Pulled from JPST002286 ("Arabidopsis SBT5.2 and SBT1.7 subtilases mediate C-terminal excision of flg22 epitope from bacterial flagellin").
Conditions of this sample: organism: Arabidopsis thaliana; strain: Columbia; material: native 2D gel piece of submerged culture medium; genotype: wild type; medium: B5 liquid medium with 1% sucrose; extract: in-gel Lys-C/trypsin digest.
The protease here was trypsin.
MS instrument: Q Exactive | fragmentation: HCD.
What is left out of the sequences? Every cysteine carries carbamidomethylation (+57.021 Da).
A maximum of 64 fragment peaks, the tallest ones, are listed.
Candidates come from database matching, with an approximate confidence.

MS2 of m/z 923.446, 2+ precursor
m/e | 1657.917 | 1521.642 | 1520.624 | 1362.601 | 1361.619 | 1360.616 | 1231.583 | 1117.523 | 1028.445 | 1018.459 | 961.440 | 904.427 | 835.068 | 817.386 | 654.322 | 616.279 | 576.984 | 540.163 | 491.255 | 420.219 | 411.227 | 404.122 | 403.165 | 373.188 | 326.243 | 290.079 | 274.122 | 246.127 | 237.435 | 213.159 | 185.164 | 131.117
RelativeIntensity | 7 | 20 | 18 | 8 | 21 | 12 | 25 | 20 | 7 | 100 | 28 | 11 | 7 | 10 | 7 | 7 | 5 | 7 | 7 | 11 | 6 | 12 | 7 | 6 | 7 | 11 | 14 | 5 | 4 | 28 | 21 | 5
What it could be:
  IVLCENVGGSYYASSAR, probability 0.99
PTMs: only the fixed ones | Molecular formula: C79H124N22O27S | Explained intensity: 79% | Bonds covered: 12 of 16 | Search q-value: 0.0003 | Observed mass: 1844.877 Da
Annotated peaks: 185.164 a2, 213.159 b2, 246.127 LC-CO internal, 274.122 LC internal, 290.079 CE internal, 326.243 b3, 373.188 VLC internal, 403.165 LCE internal, 404.122 CEN internal, 420.219 y4, 491.255 y5, 616.279 y12²⁺, 654.322 y6, 817.386 y7, 904.427 y8, 961.440 y9, 1018.459 y10, 1117.523 y11, 1231.583 y12, 1360.616 y13, 1520.624 y14